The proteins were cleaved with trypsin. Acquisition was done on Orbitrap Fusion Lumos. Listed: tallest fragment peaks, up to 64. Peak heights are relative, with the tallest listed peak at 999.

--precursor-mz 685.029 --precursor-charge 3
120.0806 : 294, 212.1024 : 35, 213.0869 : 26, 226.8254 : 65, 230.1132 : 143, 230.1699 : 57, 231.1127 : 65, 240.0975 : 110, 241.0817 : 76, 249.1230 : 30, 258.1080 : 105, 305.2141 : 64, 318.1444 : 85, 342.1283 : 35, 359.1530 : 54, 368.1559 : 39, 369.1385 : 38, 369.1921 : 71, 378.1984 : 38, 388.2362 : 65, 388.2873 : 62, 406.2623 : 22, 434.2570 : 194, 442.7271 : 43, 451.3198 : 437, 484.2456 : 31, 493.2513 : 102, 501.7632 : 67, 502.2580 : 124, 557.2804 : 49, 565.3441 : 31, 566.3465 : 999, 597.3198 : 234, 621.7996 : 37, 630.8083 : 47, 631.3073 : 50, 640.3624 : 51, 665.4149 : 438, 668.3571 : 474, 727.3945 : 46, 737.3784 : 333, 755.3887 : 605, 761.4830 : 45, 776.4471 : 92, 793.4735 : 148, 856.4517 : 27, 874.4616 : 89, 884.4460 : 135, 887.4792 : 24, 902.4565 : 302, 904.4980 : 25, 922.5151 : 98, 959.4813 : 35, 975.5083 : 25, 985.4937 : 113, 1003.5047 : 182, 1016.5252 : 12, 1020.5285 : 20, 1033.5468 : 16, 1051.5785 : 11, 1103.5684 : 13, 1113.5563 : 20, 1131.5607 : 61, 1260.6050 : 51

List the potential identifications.
(tmtpro)-EYASFTQEQVDK(tmtpro)
Probability correct: 99%

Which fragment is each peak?
120.08	imm(F)
212.10	internal TQ-H2O
230.11	internal TQ
231.11	internal FT-H2O
240.10	internal QE-H2O
249.12	internal FT
258.11	internal QE
305.21	whole tag
359.15	internal TQE
388.24	y4-H2O 2+
406.26	a1
434.26	b1
451.32	y1
566.35	y2
597.32	b2
640.36	a3
665.41	y3
668.36	b3
727.39	a4
737.38	b4-H2O
755.39	b4
776.45	y4-NH3
793.47	y4
874.46	a5
884.45	b5-H2O
902.46	b5
904.50	y5-H2O
922.52	y5
975.51	a6
985.49	b6-H2O
1003.50	b6
1033.55	y6-NH3
1103.57	a7
1113.56	b7-H2O
1131.56	b7
1260.61	b8

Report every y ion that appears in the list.
y1, y2, y3, y4 and y5.

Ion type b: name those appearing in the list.
b1, b2, b3, b4, b5, b6, b7 and b8.